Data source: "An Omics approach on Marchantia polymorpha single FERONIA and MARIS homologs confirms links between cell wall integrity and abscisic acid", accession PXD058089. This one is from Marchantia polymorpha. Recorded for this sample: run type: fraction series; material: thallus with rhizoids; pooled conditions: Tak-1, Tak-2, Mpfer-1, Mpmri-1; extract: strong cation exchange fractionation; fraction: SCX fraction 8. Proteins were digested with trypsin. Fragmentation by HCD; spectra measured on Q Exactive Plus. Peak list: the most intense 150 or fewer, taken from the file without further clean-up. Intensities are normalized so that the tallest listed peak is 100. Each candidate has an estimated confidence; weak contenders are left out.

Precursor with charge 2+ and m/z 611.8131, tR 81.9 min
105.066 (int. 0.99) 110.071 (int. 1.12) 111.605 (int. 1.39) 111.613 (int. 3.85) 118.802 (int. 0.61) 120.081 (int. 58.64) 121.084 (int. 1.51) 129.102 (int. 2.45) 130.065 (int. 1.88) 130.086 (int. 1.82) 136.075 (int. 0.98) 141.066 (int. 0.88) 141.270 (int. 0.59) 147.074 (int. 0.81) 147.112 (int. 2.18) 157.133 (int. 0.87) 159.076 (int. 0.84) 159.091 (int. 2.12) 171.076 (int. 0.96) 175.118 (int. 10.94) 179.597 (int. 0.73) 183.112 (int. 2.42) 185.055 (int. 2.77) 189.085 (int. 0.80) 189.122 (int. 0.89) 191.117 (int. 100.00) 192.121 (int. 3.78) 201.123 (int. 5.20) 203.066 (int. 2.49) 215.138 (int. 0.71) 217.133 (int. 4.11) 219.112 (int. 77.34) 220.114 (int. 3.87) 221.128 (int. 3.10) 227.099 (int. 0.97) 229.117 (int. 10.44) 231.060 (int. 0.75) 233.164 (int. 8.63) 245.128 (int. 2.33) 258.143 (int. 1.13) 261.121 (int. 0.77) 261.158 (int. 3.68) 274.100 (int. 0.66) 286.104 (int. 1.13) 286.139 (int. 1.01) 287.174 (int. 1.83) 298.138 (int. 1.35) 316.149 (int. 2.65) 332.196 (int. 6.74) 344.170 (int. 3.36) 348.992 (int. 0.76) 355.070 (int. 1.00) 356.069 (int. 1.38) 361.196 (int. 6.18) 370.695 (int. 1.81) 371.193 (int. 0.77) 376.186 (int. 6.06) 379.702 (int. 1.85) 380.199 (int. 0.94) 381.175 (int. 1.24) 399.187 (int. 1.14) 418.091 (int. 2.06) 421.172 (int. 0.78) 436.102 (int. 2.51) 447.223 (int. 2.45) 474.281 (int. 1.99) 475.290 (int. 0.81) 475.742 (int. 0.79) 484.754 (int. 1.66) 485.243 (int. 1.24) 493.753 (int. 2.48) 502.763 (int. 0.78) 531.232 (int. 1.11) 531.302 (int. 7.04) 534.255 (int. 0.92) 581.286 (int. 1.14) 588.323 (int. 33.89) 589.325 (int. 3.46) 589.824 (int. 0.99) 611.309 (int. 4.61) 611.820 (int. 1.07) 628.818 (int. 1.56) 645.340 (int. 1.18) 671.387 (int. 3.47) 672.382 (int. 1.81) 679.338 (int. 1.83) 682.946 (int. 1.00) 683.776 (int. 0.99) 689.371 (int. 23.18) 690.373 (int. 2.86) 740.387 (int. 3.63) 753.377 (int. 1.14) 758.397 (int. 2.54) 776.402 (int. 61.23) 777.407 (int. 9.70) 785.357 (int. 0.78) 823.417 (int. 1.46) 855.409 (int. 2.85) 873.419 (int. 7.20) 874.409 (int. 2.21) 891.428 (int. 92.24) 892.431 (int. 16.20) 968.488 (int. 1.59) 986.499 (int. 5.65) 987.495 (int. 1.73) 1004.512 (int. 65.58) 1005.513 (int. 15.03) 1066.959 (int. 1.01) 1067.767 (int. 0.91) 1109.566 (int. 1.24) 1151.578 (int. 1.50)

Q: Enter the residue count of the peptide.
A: Residue count: 11.

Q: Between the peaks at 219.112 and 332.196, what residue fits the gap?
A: Taking the difference yields 113.084, in agreement with leucine or isoleucine (L/I), residue mass 113.084.

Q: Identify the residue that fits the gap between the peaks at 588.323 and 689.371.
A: Taking the difference yields 101.048, in agreement with threonine (T), residue mass 101.048.

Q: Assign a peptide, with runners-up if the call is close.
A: AFLDSTGGLWR, 99%

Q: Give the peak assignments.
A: imm F = 120.081, imm F 13C = 121.084, internal TG-H2O = 141.066, internal TG = 159.076, imm W = 159.091, internal ST-H2O = 171.076, y1 = 175.118, internal DS-H2O = 185.055, internal ST = 189.085, a2 = 191.117, a2 13C = 192.121, internal LD-CO = 201.123, internal DS = 203.066, b2 = 219.112, b2 13C = 220.114, internal LD = 229.117, internal FL-CO = 233.164, internal FL = 261.158, internal LDS-H2O = 298.138, internal LDS = 316.149, b3 = 332.196, y2-NH3 = 344.170, y2 = 361.196, internal FLD = 376.186, y7-H2O^2 = 379.702, b4 = 447.223, y3 = 474.281, y9-H2O^2 = 493.753, y9^2 = 502.763, y4 = 531.302, b5 = 534.255, y5 = 588.323, y5 13C = 589.325, y6 = 689.371, y6 13C = 690.373, y7-H2O = 758.397, y7 = 776.402, y7 13C = 777.407, y8-H2O = 873.419, y8-NH3 = 874.409, y8 = 891.428, y8 13C = 892.431, y9-H2O = 986.499, y9-H2O 13C = 987.495, y9 = 1004.512, y9 13C = 1005.513, y10 = 1151.578

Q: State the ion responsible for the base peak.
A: m/z 191.117 = a2; the first 2 residues (AF), charge 1+, minus CO.

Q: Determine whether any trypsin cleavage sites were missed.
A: Zero.

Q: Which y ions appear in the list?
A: y1, y2, y3, y4, y5, y6, y7, y8, y9 and y10.